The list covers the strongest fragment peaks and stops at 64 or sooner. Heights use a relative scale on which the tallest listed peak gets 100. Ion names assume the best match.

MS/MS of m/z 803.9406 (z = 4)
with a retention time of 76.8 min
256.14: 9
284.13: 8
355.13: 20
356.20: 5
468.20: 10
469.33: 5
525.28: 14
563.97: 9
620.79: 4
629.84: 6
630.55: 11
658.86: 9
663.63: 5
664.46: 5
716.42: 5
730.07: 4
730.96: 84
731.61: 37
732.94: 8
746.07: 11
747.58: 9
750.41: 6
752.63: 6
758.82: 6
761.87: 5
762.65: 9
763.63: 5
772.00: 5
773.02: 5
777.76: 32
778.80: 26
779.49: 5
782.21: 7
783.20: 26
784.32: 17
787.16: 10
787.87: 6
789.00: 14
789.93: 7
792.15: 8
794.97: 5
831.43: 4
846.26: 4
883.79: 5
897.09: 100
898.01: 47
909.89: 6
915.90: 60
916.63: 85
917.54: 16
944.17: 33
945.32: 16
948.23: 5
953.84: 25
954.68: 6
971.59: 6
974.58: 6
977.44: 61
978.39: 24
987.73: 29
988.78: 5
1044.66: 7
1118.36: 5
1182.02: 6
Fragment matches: 944.17 y17++ | 987.73 y18++ +S | 658.86 y18+++ | 897.09 y25+++ | 915.90 y26+++ +G | 953.84 y27+++ +L | 977.44 y28+++ +A | 284.13 b2 +[+57.0215]-II | 355.13 b3 +A | 468.20 b4 +L | 525.28 b5 +G | 563.97 b11++ | 761.87 b15++ | 256.14 a2 | 356.20 b3 isotope
Best hit: [+57.0215]-IIALGPTGAQFLSPVIVEIPHFASHGRGDR [30%]
Neutral mass: 3211.733 Da

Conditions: The proteins were cleaved with trypsin. Dissociation method: CID. MS2 resolution: low (0.5 m/z tolerance).